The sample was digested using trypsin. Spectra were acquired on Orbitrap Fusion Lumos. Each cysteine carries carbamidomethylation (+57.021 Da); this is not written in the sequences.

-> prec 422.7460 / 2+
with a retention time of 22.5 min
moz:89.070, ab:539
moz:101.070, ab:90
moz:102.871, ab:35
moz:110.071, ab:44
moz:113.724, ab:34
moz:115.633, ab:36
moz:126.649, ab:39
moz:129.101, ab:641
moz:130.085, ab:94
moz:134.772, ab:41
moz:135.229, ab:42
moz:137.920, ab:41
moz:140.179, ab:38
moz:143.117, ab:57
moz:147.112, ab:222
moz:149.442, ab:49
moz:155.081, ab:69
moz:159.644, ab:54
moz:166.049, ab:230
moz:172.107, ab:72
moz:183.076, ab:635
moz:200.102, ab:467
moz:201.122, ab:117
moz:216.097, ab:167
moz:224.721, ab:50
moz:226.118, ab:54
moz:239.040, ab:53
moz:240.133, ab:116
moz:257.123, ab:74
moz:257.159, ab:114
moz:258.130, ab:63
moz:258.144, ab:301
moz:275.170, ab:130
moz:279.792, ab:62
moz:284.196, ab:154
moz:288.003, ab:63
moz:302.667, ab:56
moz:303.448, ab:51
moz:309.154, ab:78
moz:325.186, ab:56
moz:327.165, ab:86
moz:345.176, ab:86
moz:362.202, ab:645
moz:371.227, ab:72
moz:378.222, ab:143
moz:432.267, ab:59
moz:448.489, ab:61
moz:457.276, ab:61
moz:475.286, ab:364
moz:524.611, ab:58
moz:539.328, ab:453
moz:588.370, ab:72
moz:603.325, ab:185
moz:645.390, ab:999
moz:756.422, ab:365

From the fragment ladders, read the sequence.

The precursor at m/z 422.7460, charge 2+, has a neutral mass of 843.477 Da.

y series, read from the C-terminus, starting from water plus a proton (19.018):
y1 147.112: +128.094 = K
y2 275.170: +128.058 = Q
y3 362.202: +87.032 = S
y4 475.286: +113.084 = L/I
y5 588.370: +113.084 = L/I
y6 645.390: +57.020 = G
From the end of the y ladder to the whole peptide (MH+): 199.09 = a gap, perhaps A + Q

The b ions, taken from the N-terminus, build up from a proton (1.007):
b2 200.102: +199.095 = a gap, perhaps A + Q
b3 257.123: +57.021 = G

Together the steps give (199.095 Da)GLLSQK, with each open stretch written as its mass. L is written for L/I.

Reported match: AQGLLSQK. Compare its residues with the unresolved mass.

- AQ: calculated 199.096, observed 199.095
Calculated mass 843.481 Da; observed 843.477 Da.

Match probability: 0.99
Peaks accounted for: {"147.112": "y1", "275.170": "y2", "362.202": "y3", "475.286": "y4", "588.370": "y5", "645.390": "y6", "200.102": "b2", "257.123": "b3", "129.101": "y1-18", "130.085": "y1-17", "257.159": "y2-18", "258.144": "y2-17", "345.176": "y3-17", "457.276": "y4-18", "756.422": "y7-17", "378.222": "y7-18^2", "183.076": "b2-17", "172.107": "a2", "201.122": "internal-LS", "216.097": "internal-SQ", "284.196": "internal-GLL", "371.227": "internal-GLLS", "101.070": "imm. Q"}